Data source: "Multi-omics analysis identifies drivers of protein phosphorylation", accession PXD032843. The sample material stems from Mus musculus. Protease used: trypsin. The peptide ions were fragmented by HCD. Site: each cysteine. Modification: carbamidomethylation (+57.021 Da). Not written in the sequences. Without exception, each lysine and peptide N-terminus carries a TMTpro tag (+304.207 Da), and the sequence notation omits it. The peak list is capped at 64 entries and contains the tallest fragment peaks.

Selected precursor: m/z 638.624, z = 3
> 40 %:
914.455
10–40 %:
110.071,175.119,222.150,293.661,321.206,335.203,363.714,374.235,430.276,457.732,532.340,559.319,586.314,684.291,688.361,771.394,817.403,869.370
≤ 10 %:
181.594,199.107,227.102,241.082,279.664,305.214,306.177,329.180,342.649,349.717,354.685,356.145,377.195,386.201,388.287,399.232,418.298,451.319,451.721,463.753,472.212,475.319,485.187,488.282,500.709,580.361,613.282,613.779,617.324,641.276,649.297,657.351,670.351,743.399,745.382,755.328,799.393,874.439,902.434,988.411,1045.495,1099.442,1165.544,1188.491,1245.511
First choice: S(ph)PDANMPEEEGVVR
How sure: 99%
Close rivals: none
PTMs: phosphorylation on S1; Intensity explained: 55%; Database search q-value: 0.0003; Source protein: CapZ-interacting protein (Rcsd1, Q3UZA1); Protein positions: 333-346; Species: Mus musculus; Measured neutral mass: 1912.850 Da; Order taken from the database: P2-D3, G11-V13
Ions assigned:
175.119  y1
199.107  PE-CO internal
227.102  PE internal
305.214  intact tag
356.145  PEE internal
430.276  y4
457.732  y8 2+
472.212  b1
485.187  PEEE internal
559.319  y5
586.314  b3-H3PO4
641.276  PEEEGV internal
657.351  b4-H3PO4
670.351  y6-H2O
684.291  b3
688.361  y6
755.328  b4
771.394  b5-H3PO4
799.393  y7-H2O
817.403  y7
869.370  b5
902.434  b6-H3PO4
914.455  y8
1045.495  y9